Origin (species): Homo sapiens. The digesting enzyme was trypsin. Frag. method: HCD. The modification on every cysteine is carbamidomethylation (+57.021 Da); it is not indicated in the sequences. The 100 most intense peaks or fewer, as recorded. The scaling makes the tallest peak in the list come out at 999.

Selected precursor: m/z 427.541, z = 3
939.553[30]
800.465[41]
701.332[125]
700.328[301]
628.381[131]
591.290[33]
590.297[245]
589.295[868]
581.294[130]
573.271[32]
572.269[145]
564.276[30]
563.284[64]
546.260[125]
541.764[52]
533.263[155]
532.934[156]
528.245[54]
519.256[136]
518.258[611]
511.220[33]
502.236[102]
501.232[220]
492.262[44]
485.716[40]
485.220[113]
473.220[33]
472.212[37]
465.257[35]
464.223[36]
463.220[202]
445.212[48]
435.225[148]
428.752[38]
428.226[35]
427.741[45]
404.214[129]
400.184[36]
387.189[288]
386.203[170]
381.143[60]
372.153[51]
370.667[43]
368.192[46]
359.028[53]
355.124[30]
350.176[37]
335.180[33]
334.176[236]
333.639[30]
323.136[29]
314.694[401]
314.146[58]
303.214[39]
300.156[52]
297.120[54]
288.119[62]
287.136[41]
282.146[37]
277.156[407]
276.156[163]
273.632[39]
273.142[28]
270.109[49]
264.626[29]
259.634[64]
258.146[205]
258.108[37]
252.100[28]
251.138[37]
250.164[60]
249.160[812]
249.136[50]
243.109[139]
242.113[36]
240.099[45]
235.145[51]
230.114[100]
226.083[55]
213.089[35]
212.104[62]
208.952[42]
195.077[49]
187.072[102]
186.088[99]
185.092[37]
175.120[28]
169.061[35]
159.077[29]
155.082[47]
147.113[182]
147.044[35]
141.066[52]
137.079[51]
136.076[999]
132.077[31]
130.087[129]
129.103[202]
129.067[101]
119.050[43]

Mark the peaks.
Imm-Y at 136.076, y5 at 589.295, a2 at 249.160, y4 at 518.258, b2 at 277.156, y6-NH3 at 700.328, y3-NH3 at 387.189, y5 isotope at 590.297, b3 at 334.176, y4-NH3 at 501.232, y2-H2O at 258.146, b4 at 463.220, y1-H2O at 129.103, y1 at 147.113, y3-H2O at 386.203, y2 at 276.156, a4 at 435.225, y5-NH3 at 572.269, internal NQ at 243.109, y3 at 404.214, y1-NH3 at 130.087, b5-H2O at 546.260, y6-NH3 isotope at 701.332, y4-NH3 isotope at 502.236, internal GE at 187.072, internal TQ at 230.114, internal AN at 186.088, y4++ at 259.634, internal GET at 288.119, internal TQ-H2O at 212.104, a2 isotope at 250.164, internal QAN at 314.146, internal LGE at 300.156, Imm-Y isotope at 137.079, internal NQE at 372.153, internal GET-H2O at 270.109, b4-H2O at 445.212, internal QE-H2O at 240.099, y6-H2O++ at 350.176, internal QE at 258.108, internal LGE-H2O at 282.146, b4 isotope at 464.223, internal GE-H2O at 169.061, b3 isotope at 335.180, y5-NH3 isotope at 573.271, internal GE-CO at 159.077

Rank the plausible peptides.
{"YLGETQANQEK": "99%"}

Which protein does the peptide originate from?
Monoacylglycerol lipase ABHD2 (ABHD2, P08910), residues 216 to 226.

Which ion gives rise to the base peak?
Ion Imm-Y is the peak at m/z 136.076: the immonium ion of tyrosine.